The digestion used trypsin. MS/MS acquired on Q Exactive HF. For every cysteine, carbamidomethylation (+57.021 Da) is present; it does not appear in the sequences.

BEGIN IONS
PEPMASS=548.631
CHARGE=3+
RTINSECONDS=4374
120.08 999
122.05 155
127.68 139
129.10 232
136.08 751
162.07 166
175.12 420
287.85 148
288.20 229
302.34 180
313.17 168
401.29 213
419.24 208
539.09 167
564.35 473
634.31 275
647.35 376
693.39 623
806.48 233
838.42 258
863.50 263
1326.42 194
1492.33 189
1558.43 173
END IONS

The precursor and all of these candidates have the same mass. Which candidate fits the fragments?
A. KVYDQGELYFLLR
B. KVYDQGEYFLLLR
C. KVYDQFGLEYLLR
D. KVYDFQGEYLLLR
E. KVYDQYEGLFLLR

Best fit: C

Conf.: almost certain, 99%
Explained peaks: 120.08 imm F, 136.08 imm Y, 175.12 y1, 288.20 y2, 401.29 y3, 564.35 y4, 634.31 b5, 693.39 y5, 806.48 y6, 838.42 b7, 863.50 y7